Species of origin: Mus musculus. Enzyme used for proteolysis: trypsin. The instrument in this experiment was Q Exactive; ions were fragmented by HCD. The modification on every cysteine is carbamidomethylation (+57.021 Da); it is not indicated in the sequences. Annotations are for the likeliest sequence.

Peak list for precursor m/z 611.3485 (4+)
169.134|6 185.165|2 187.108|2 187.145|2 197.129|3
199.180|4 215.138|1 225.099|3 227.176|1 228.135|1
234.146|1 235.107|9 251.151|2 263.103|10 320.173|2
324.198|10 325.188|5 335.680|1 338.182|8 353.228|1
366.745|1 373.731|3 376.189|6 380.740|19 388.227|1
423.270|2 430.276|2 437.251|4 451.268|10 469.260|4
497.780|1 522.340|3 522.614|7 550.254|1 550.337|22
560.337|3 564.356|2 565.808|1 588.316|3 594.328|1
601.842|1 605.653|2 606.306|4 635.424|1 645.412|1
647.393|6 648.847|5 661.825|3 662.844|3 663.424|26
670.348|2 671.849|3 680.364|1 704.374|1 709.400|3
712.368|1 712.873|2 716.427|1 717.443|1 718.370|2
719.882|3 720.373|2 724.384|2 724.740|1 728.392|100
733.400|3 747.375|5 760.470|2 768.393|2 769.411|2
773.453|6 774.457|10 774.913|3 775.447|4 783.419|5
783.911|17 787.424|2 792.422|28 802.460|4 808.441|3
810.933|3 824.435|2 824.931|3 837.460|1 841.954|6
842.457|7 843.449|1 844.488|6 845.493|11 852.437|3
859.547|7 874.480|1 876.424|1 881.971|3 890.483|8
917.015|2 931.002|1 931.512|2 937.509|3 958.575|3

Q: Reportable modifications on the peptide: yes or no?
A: No, nothing to report.

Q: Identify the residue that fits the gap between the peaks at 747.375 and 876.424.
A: Delta = 129.049; match: glutamate (E) (residue mass 129.043).

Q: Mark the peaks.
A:
y12(2+): 728.392
y13(2+): 792.422
b6: 663.424
b5: 550.337
b7(2+): 380.740
y13-NH3(2+): 783.911
b4: 451.268
b3: 338.182
y15(2+): 890.483
b8: 859.547
y14(2+)+i: 842.457
internal PV-CO: 169.134
y14(2+): 841.954
y13-H2O(2+): 783.419
y6: 747.375
internal PVQ: 325.188
internal SHLV: 437.251
internal PV: 197.129
b19(3+): 733.400
y12-NH3(2+): 719.882
internal PVRNIE: 709.400
a5: 522.340
internal SH: 225.099
y15-NH3(2+): 881.971
b3-H2O: 320.173
b7: 760.470
internal HL: 251.151
a4: 423.270
b8(2+): 430.276
internal VQ: 228.135
b6-H2O: 645.412
y2-H2O: 227.176
y7: 876.424
a6: 635.424
internal PVR: 353.228

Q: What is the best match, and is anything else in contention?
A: ISHLVLPVQPVRNIEERGCLL, 0.99

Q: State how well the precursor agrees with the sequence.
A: Referenced to the computed m/z of 611.3467, the error is +2.9 ppm.

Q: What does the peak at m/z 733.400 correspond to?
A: m/z: 733.400 | Ion: b19(3+) | Description: the first 19 residues (ISHLVLPVQPVRNIEERGC), charge 3+

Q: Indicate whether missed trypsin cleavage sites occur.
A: Missed cleavage count: 2; located after R12 and R17.

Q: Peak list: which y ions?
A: y6, y7, y12, y13, y14 and y15.